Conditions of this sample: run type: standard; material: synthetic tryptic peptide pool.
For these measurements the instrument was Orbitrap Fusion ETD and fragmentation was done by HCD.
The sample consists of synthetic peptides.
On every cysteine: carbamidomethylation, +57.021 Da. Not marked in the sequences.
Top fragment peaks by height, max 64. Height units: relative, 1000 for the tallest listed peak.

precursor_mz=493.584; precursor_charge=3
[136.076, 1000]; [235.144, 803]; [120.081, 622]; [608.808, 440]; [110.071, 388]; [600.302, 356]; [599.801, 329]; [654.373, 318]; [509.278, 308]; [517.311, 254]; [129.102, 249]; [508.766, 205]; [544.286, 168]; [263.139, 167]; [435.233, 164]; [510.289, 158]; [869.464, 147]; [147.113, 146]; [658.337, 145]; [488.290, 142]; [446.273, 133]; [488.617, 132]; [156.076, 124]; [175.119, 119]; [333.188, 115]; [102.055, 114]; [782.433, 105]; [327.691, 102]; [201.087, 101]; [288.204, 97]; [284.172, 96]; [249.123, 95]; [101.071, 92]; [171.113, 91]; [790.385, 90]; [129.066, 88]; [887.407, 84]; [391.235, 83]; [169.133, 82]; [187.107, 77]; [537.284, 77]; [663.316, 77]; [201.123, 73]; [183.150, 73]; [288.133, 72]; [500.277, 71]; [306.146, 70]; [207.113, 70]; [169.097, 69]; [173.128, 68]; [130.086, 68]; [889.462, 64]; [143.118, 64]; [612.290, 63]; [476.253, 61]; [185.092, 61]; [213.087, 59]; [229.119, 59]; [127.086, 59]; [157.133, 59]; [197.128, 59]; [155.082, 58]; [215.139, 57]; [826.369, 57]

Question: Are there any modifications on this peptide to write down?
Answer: None to report.

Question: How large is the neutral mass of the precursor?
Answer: A neutral mass of 1477.730 Da follows from (m/z − 1.00728) × 3.

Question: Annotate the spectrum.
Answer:
y1: 175.119
y3: 333.188
y4: 446.273
y5: 517.311
y6: 654.373
y6²⁺: 327.691
y7: 782.433
y8: 869.464
y8²⁺: 435.233
y9²⁺: 508.766
y10²⁺: 544.286
y11²⁺: 608.808
y12²⁺: 658.337
b2: 263.139
y5-NH3: 500.277
y11-H2O²⁺: 599.801
y11-NH3²⁺: 600.302
a2: 235.144
int(IT-H2O): 197.128
int(EA): 201.087
int(VE-CO): 201.123
int(IT): 215.139
int(VE): 229.119
int(AFS-H2O): 288.133
int(AFS): 306.146
imm. Q: 101.071
imm. E: 102.055
imm. H: 110.071
imm. F: 120.081
imm. Y: 136.076

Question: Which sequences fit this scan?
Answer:
* YVEAFSQHAITGR, almost certain, 99%

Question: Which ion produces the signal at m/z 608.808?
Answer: You are looking at y11²⁺ at m/z 608.808, which corresponds to the last 11 residues (EAFSQHAITGR), charge 2+.